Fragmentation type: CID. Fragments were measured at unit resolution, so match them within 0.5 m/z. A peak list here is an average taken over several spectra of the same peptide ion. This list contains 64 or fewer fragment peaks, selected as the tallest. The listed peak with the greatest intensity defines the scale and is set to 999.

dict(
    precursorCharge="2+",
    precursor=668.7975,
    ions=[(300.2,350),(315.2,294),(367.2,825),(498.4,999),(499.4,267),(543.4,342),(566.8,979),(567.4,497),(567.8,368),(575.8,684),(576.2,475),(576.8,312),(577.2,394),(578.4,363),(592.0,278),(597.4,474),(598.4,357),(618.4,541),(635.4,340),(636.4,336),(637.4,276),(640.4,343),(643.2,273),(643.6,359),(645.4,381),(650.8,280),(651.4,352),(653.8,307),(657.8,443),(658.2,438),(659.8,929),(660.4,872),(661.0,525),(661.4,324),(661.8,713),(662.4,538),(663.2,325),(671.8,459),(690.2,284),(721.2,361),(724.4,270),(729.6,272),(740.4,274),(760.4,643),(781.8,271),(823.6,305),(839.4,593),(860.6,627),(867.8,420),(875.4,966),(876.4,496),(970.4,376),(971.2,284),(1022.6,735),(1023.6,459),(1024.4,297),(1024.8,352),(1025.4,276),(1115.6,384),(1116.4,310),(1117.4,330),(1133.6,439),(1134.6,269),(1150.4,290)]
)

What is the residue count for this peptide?
It has 11 residues.

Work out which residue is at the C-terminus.
K, lysine.

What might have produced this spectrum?
1. ADQFDYVMYGK [confident]

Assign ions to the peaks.
367.2 y3, 498.4 y4, 597.4 y5, 760.4 y6, 875.4 y7, 1022.6 y8, 1150.4 y9, 575.8 y9^2, 315.2 b3, 740.4 b6, 839.4 b7, 970.4 b8, 1133.6 b9, 659.8 prec-18^2, 499.4 y4 M+1, 876.4 y7 M+1, 1023.6 y8 M+1, 1134.6 b9 M+1